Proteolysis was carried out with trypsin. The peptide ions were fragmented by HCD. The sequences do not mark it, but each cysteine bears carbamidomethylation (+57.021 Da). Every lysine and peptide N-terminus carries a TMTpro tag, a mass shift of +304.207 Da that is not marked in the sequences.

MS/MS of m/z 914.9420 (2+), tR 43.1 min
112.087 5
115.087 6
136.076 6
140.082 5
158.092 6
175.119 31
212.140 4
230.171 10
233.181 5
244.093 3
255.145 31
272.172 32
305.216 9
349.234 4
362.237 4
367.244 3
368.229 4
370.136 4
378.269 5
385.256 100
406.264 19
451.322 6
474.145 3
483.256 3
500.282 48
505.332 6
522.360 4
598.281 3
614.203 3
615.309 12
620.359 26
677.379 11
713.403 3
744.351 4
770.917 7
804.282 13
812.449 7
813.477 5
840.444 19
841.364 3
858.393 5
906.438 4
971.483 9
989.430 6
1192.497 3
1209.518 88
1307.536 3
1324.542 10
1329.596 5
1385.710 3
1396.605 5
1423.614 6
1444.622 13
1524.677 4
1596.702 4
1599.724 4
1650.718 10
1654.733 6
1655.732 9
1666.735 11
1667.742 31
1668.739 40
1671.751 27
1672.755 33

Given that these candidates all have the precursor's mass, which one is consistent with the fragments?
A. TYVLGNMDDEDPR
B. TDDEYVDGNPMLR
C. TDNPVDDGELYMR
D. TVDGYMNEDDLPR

Candidate D.

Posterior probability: 99%
Interpreted peaks: 175.12 y1+, 272.17 y2+, 385.26 y3+, 500.28 y4+, 615.31 y5+, 744.35 y6+, 858.39 y7+, 989.43 y8+, 1209.52 y10+, 1324.54 y11+, 1423.61 y12+, 406.26 b1+, 505.33 b2+, 620.36 b3+, 677.38 b4+, 840.44 b5+, 971.48 b6+, 1329.60 b9+, 1444.62 b10+, 158.09 y1-NH3+, 255.15 y2-NH3+, 367.24 y3-H2O+, 368.23 y3-NH3+, 483.26 y4-NH3+, 598.28 y5-NH3+, 841.36 y7-NH3+, 1192.50 y10-NH3+, 378.27 a1+, 812.45 a5+, 244.09 internal NE, 474.15 internal NEDD, 112.09 imm. R-NH3, 136.08 imm. Y, 305.22 cleaved tag